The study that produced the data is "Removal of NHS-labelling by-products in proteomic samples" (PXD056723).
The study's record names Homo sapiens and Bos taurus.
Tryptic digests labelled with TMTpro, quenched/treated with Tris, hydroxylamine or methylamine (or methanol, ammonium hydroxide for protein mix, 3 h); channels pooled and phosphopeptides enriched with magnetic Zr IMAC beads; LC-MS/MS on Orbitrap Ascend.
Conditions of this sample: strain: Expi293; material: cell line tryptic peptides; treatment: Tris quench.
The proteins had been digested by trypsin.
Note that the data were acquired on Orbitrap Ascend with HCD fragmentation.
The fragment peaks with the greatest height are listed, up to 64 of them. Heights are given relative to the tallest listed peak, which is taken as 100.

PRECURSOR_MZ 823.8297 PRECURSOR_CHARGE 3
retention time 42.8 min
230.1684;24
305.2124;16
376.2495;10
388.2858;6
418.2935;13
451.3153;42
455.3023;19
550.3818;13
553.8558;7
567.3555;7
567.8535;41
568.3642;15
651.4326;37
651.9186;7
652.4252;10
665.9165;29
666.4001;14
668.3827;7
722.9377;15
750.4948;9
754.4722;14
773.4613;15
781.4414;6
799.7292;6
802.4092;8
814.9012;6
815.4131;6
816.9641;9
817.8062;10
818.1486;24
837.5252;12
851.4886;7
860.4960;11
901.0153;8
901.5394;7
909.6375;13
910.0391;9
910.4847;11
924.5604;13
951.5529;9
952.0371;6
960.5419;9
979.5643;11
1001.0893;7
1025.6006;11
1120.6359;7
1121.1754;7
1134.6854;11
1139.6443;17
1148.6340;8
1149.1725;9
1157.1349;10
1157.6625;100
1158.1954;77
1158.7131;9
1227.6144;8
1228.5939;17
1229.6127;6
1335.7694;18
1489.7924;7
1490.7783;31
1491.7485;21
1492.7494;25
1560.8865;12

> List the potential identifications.
1) (tmtpro)-ATK(tmtpro)PQPVNTSSVTVK(tmtpro) - 99%

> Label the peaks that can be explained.
451.32: y1, 567.85: b5++, 651.43: y3, 665.92: b7++, 818.15: precursor-NH3+++, 455.30: b3++, 1335.77: y10, 1139.64: y8, 305.21: whole tag, 773.46: b9++, 722.94: b8++, 550.38: y2, 924.56: y6, 837.53: y5, 1560.89: y12, 860.50: b11++, 1134.69: b5, 1025.60: y7, 376.25: b1, 750.49: y4, 816.96: b10++, 960.54: b13++, 951.55: b13-H2O++, 910.04: b12++, 901.02: b12-H2O++, 851.49: b11-H2O++, 1001.09: b14-H2O++, 668.38: y10++, 952.04: b13-NH3++

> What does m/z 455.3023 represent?
m/z 455.3023 is assigned as b3++, that is, the first 3 residues (ATK), charge 2+.

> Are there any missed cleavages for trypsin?
No site was missed.